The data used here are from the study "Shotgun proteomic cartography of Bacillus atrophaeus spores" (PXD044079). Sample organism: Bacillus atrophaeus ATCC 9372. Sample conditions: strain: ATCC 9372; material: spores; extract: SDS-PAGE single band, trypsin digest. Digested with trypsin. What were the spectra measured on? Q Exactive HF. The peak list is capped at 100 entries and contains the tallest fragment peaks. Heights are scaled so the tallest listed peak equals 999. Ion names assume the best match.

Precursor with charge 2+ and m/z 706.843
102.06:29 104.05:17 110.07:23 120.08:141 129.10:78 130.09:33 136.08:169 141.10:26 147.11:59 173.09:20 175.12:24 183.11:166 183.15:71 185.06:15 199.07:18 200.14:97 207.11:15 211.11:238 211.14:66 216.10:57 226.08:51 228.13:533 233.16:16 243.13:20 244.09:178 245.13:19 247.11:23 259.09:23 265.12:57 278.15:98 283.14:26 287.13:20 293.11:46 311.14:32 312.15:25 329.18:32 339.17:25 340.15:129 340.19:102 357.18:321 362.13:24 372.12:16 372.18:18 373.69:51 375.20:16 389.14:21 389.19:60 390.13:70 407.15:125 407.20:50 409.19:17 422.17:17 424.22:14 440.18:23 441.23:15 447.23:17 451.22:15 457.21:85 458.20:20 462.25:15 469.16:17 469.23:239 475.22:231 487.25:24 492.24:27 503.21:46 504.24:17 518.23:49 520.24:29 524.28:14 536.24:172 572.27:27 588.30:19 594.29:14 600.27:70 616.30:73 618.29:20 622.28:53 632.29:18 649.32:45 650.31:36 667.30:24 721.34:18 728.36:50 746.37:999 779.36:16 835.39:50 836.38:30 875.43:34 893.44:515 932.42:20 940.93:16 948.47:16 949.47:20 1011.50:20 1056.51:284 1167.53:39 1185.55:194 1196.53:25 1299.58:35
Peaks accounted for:
y1 147.11
y2 278.15
y3 407.20
y4 536.24
y5 649.32
y6 746.37
y6^2 373.69
y7 893.44
y7^2 447.23
y8 1056.51
y9 1185.55
y10 1299.58
b2 228.13
b3 357.18
b4 520.24
y1-H2O 129.10
y1-NH3 130.09
y4-H2O 518.23
y5-NH3 632.29
y6-H2O 728.36
y7-H2O 875.43
y9-H2O 1167.53
b2-NH3 211.11
b3-H2O 339.17
b3-NH3 340.15
b4-NH3 503.21
a2 200.14
a3 329.18
a4 492.24
int. PI-CO 183.15
int. PI 211.14
int. NE-CO 216.10
int. NE-H2O 226.08
int. IE 243.13
int. NE 244.09
int. FP 245.13
int. EE 259.09
int. EY-CO 265.12
int. YF-CO 283.14
int. EY 293.11
int. YF 311.14
int. PIE 340.19
int. EEM-H2O 372.12
int. IEE 372.18
int. EEM 390.13
int. EYF-H2O 422.17
int. EYF 440.18
int. PIEE 469.23
int. FPIE 487.25
int. PIEEM 600.27
immonium E 102.06
immonium M 104.05
immonium F 120.08
immonium Y 136.08
Proposed sequence: LNEYFPIEEMK, probability 99%
PTMs: none
Molecular formula: C65H97N13O20S
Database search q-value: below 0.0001
Species: Bacillus atrophaeus
Precursor neutral mass: 1411.671 Da
Order not fixed by the main ion series: none